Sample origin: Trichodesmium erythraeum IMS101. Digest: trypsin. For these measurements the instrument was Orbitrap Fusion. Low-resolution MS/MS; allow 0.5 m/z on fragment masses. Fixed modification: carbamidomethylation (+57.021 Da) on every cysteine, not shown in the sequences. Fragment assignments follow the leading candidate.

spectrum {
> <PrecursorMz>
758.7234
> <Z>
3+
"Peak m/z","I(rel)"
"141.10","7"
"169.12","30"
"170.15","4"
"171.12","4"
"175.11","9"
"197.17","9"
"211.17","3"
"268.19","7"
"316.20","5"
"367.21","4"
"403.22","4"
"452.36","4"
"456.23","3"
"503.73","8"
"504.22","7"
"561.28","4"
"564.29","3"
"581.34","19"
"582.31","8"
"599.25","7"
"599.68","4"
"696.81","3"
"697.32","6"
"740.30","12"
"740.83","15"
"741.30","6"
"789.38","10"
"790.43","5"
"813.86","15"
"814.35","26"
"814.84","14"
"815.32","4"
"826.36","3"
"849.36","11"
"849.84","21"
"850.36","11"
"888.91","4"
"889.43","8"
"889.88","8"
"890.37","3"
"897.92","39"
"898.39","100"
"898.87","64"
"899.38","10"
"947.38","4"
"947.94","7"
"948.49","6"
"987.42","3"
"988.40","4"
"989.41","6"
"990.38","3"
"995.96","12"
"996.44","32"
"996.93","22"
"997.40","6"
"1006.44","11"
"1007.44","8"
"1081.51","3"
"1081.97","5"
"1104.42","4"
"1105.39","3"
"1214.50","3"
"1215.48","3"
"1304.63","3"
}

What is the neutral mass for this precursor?
Taking the proton mass 1.00728 off the m/z and then multiplying by 3 gives 2273.148 Da.

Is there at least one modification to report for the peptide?
No, there is none to report.

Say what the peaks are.
175.11 [y1] | 581.34 [y4] | 1006.44 [y7] | 503.73 [y7^2] | 696.81 [y11^2] | 740.83 [y12^2] | 814.35 [y13^2] | 849.84 [y14^2] | 898.39 [y15^2] | 947.38 [y16^2] | 996.44 [y17^2] | 171.12 [b2] | 564.29 [y4-17] | 826.36 [y6-17] | 988.40 [y7-18] | 989.41 [y7-17] | 1104.42 [y8-17] | 1304.63 [y10-17] | 452.36 [a5] | 582.31 [y4 M+1] | 990.38 [y7-17 M+1] | 1007.44 [y7 M+1] | 1105.39 [y8-17 M+1]

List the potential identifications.
LGLPVPAFSASLDYFDSYRR (prob. 99%)

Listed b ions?
b2.

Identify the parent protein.
6-phosphogluconate dehydrogenase, decarboxylating (Tery_1834, Q114I4), residues 416 to 435.

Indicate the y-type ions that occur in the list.
y1, y4, y7, y11, y12, y13, y14, y15, y16 and y17.

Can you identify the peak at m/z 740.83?
Peak m/z 740.83 -> y12^2: the last 12 residues (SASLDYFDSYRR), charge 2+.